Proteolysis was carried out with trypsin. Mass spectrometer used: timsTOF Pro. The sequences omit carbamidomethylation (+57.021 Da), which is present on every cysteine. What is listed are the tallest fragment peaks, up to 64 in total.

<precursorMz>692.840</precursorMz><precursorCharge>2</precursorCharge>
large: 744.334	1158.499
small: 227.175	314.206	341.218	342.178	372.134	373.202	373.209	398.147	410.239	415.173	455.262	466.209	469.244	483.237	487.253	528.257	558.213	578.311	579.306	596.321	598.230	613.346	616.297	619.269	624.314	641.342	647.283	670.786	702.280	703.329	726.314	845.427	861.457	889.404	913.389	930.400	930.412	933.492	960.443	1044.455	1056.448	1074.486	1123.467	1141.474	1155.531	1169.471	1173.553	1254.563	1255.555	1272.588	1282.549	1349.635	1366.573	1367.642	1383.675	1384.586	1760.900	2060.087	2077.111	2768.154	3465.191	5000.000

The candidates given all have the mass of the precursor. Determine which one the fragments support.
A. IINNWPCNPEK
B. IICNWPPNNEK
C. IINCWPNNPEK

A
The b and y ions that match come to 11 for A, 2 for B and 6 for C.

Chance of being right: 0.99
Ions assigned:
mz,ion
373.209,y3
487.253,y4
647.283,y5
744.334,y6
930.412,y7
1044.455,y8
1158.499,y9
227.175,b2
341.218,b3
455.262,b4
641.342,b5
469.244,y4-H2O
913.389,y7-NH3
1141.474,y9-NH3
1254.563,y10-NH3
624.314,b5-NH3
613.346,a5
342.178,int(INN)
372.134,int(PCN)
415.173,int(NNW)
528.257,int(INNW)
558.213,int(NWPC)
598.230,int(PCNPE)